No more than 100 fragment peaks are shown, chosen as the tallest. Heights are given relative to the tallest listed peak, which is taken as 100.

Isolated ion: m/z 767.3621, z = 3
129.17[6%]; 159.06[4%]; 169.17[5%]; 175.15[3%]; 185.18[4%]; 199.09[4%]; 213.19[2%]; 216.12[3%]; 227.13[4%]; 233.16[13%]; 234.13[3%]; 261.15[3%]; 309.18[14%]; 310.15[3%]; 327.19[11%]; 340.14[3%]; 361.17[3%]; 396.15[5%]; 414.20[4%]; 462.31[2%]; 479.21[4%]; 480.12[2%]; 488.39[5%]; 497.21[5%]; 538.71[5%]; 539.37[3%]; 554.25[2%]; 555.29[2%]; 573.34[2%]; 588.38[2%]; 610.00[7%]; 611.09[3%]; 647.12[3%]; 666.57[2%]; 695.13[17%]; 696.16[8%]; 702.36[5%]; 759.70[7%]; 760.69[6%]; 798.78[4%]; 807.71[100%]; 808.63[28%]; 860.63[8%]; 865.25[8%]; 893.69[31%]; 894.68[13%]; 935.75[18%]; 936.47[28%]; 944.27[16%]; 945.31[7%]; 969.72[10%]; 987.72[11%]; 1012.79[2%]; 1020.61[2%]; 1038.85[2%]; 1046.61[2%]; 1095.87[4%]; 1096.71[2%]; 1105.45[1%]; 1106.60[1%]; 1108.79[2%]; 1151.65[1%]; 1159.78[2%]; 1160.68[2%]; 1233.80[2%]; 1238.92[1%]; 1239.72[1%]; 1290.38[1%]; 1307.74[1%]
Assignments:
y1+: 175.15
y8++: 488.39
y10++: 610.00
y11++: 666.57
y12++: 695.13
y14++: 807.71
y15++: 865.25
y16++: 893.69
y17++: 944.27
y18++: 987.72
b2+: 199.09
b3+: 327.19
b4+: 414.20
b3-H2O+: 309.18
b4-H2O+: 396.15
b5-H2O+: 497.21
Assignment: [-17.0265]-QSQSTGDPQGLQDRPSCFIPR
Confidence in the match: 0.99
Modifications: cyclisation to pyroglutamate on the N-terminus
Formula: C96H150N30O34S
Mass error: -0.3 ppm
Intensity explained: 49%
Cleavages seen: 11 of 20
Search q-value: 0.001
From protein: Protein Shroom2 (Shroom2, A2ALU4)
Taxon: Mus musculus
Observed mass: 2299.064 Da
Stretches of unproven order: Q1-S2, P8-Q9, Q12-D13, R14-P20

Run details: Origin (species): Mus musculus. Conditions of this sample: strain: TX1072 female embryonic stem cell line or derived clone; material: embryonic stem cell nuclear extract; extract: anti-FLAG immunoprecipitation, on-bead digest. Protein digestion was performed with trypsin. For these measurements the instrument was Orbitrap Fusion and fragmentation was done by HCD. Fragment tolerance: 0.5 m/z.